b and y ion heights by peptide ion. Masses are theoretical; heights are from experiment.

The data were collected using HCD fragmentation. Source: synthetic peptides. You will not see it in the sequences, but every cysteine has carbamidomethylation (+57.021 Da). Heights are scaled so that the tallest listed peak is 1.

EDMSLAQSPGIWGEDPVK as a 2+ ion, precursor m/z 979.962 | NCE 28
147.113,0.047 y1
245.077,0.122 b2
246.181,0.009 y2
343.234,0.174 y3
376.117,0.071 b3
458.261,0.088 y4
463.149,0.097 b4
576.233,0.099 b5
644.325,0.203 y6
647.271,0.134 b6
775.329,0.067 b7
830.404,0.284 y7
862.361,0.105 b8
943.488,0.036 y8
1000.510,0.072 y9
1097.563,1.000 y10
1129.519,0.020 b11
1184.595,0.713 y11
1312.653,0.231 y12
1383.690,0.397 y13
1496.774,0.061 y14
1583.806,0.012 y15

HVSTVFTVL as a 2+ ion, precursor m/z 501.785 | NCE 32
132.102,0.302 y1
231.170,0.347 y2
237.135,0.556 b2
262.645,0.028 b5^2
324.167,0.114 b3
336.179,0.033 b6^2
386.703,0.131 b7^2
425.214,0.228 b4
524.283,1.000 b5
671.351,0.637 b6
772.399,0.488 b7

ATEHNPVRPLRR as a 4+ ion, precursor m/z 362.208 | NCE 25
173.092,0.225 b2
175.119,0.329 y1
382.232,0.655 y9^3
425.246,0.872 y10^3
447.293,0.751 y7^2
458.929,1.000 y11^3
504.315,0.826 y8^2
572.844,0.418 y9^2

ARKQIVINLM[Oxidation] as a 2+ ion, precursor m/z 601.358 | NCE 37
166.053,1.000 y1
279.137,0.490 y2
299.195,0.027 b5^2
348.729,0.078 b6^2
356.240,0.050 b3
393.180,0.059 y3
405.271,0.082 b7^2
462.293,0.065 b8^2
484.299,0.096 b4
506.264,0.012 y4
518.835,0.029 b9^2
597.383,0.188 b5
696.452,0.365 b6
809.536,0.237 b7
923.578,0.458 b8
1036.663,0.061 b9

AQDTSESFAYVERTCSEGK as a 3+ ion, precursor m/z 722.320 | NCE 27
147.113,0.018 y1
200.103,0.224 b2
204.134,0.048 y2
315.130,0.077 b3
333.177,0.011 y3
416.178,0.023 b4
420.209,0.013 y4
483.719,0.010 y8^2
503.210,0.006 b5
533.253,0.013 y9^2
580.240,0.014 y5
614.785,0.030 y10^2
650.304,0.058 y11^2
681.287,0.018 y6
723.838,0.067 y12^2
767.354,0.205 y13^2
831.875,0.142 y14^2
837.388,0.026 y7
875.391,0.305 y15^2
925.915,0.302 y16^2
966.431,0.040 y8
983.428,1.000 y17^2
1047.458,0.019 y18^2
1065.499,0.040 y9
1228.563,0.051 y10
1299.600,0.034 y11
1446.668,0.016 y12
1533.700,0.011 y13

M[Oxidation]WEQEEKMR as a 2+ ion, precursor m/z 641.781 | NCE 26
175.119,0.092 y1
306.159,0.113 y2
334.122,0.438 b2
434.254,0.204 y3
463.165,0.205 b3
475.224,0.069 y7^2
563.297,0.078 y4
568.264,0.161 y8^2
692.340,0.326 y5
820.398,0.543 y6
949.441,1.000 y7
1108.444,0.078 b8

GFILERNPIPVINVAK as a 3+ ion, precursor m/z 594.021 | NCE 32
147.113,0.014 y1
205.097,0.055 b2
218.150,0.017 y2
317.218,0.016 y3
318.181,0.070 b3
370.737,0.104 y7^2
415.730,0.043 b7^2
431.261,0.059 y4
431.265,0.059 b4
464.256,0.153 b8^2
520.798,0.009 b9^2
544.345,0.078 y5
560.308,0.004 b5
643.414,0.023 y6
675.399,0.010 y12^2
675.401,0.010 b12^2
716.409,0.027 b6
731.941,0.046 y13^2
740.466,1.000 y7
788.483,0.027 y14^2
830.452,0.344 b7
927.505,0.025 b8
1040.589,0.049 b9

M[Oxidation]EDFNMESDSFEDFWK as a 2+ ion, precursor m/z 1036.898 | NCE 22
147.113,0.265 y1
277.085,0.384 b2
333.192,0.368 y2
392.112,0.424 b3
480.261,0.227 y3
539.181,0.373 b4
595.287,0.279 y4
653.224,0.289 b5
724.330,0.231 y5
784.264,0.480 b6
871.398,0.116 y6
913.307,0.427 b7
958.430,0.311 y7
1073.457,0.354 y8
1160.490,1.000 y9
1202.398,0.087 b10
1289.532,0.948 y10
1420.573,0.675 y11
1534.615,0.540 y12
1593.536,0.086 b13
1681.684,0.302 y13
1796.711,0.249 y14

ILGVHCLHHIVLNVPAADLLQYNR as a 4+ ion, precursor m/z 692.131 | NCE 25
175.119,0.030 y1
227.175,0.020 b2
284.197,0.006 b3
289.162,0.069 y2
290.646,0.029 y4^2
347.188,0.061 y5^2
383.265,0.004 b4
403.730,0.025 y6^2
452.225,0.292 y3
461.243,0.015 y7^2
496.762,0.015 y8^2
502.950,0.046 b13^3
534.282,0.016 b9^2
535.973,0.034 b14^3
568.324,0.038 b15^3
580.284,0.578 y4
580.807,0.319 y10^2
590.824,0.023 b10^2
592.003,0.045 b16^3
615.682,0.024 b17^3
630.341,0.009 y11^2
640.358,0.051 b11^2
654.024,0.094 b18^3
680.355,0.005 b6
687.362,0.006 y12^2
693.368,0.479 y5
696.900,0.054 b12^2
729.414,0.010 b20^3
753.922,0.461 b13^2
793.438,0.007 y14^2
793.439,0.007 b7
803.456,1.000 b14^2
806.452,0.089 y6
851.982,0.009 b15^2
887.501,0.114 b16^2
921.479,0.119 y7
923.019,0.040 b17^2
930.498,0.010 b8
980.533,0.459 b18^2
992.516,0.069 y8
1037.075,0.140 b19^2
1063.553,0.046 y9
1093.617,0.024 b20^2
1157.646,0.006 b21^2
1160.606,0.056 y10
1180.641,0.010 b10
1279.709,0.009 b11
1506.836,0.004 b13
1605.905,0.013 b14

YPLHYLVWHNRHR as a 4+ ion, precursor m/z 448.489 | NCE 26
175.119,0.072 y1
360.194,0.053 y5^2
453.234,0.200 y6^2
473.250,0.477 y10^3
502.768,0.264 y7^2
510.944,0.148 y11^3
511.266,0.224 b4
543.295,1.000 y12^3
559.310,0.221 y8^2
640.842,0.446 y9^2
674.330,0.016 b5
709.371,0.414 y10^2
765.913,0.074 y11^2
787.414,0.015 b6

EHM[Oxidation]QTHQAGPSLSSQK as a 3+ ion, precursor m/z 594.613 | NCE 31
147.113,0.290 y1
267.109,0.477 b2
275.171,0.050 y2
362.203,0.155 y3
373.706,0.149 y7^2
390.658,0.209 b6^2
402.217,0.042 y8^2
449.235,0.285 y4
454.688,0.167 b7^2
490.206,0.102 b8^2
501.764,0.052 y10^2
518.717,0.047 b9^2
562.320,0.107 y5
570.294,0.177 y11^2
610.759,0.127 b11^2
620.818,0.056 y12^2
684.847,0.053 y13^2
746.404,0.514 y7
758.365,0.781 y14^2
780.309,0.100 b6
803.426,0.976 y8
874.463,1.000 y9
908.368,0.037 b7
1002.521,0.235 y10